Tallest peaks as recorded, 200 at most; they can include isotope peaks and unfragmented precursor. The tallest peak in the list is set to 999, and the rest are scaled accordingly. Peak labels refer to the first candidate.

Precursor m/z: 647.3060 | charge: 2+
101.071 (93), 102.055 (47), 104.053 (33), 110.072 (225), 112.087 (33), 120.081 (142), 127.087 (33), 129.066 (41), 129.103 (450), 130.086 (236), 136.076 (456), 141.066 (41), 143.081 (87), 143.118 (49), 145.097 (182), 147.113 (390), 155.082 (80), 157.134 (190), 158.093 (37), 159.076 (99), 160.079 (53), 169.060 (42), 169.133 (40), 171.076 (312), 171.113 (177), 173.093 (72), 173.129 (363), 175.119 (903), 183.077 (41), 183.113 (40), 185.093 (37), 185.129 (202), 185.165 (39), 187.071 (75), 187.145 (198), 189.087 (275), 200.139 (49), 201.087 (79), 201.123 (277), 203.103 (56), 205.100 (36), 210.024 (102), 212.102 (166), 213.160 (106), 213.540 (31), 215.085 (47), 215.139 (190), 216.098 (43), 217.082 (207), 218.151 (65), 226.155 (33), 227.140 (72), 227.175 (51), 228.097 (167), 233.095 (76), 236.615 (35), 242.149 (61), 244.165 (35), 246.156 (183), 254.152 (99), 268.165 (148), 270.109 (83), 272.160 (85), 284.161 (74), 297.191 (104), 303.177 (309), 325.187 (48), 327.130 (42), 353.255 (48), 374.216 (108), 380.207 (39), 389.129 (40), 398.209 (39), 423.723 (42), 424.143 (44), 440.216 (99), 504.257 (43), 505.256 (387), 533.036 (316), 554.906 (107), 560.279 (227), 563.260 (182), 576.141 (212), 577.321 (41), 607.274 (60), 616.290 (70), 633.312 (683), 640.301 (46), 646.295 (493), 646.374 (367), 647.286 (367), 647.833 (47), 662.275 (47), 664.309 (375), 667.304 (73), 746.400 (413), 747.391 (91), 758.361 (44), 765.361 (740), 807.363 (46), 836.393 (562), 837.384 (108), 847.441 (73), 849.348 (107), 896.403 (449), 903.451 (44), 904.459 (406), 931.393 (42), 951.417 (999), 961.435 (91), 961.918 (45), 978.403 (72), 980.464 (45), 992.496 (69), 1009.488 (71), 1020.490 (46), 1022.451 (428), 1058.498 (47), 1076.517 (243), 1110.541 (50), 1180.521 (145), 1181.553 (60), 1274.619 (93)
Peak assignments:
101.071  immonium Q
102.055  immonium E
104.053  immonium M
112.087  immonium R-NH3
143.118  a2+
158.093  y1-NH3+
171.113  b2+
175.119  y1+
244.165  a3+
254.152  b3-H2O+
272.160  b3+
303.177  y2+
325.187  b4-H2O+
440.216  b5-H2O+
563.260  y4+
664.309  y5+
765.361  y6+
836.393  y7+
951.417  y8+
1022.451  y9+
1180.521  y11+
Best hit: LGTADATTMEQR
Match confidence: 99%
Next best: n/a
Modified residues: none
Molecular formula: C51H88N16O21S
Calculated mass: 1292.6031 Da
Error: -4.3 ppm
Explained intensity: 29%
Cleavages seen: 10 of 11
Precursor neutral mass: 1292.597 Da
Order taken from the database: M9-E10

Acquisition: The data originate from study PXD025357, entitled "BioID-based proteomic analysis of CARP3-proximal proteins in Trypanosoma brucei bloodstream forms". Organism of origin: Trypanosoma brucei. BioID streptavidin enrichment; short SDS-PAGE single band, reduction, alkylation, in-gel trypsin digest; nanoLC C18 108 min gradient on Q Exactive, positive mode, top-12 data-dependent HCD. Sample conditions: material: cells; time: bloodstream form. Proteolysis: trypsin. The instrument in this experiment was Q Exactive. Peaks come from MaxQuant's processed lists, in which most multiply charged fragments are given as 1+.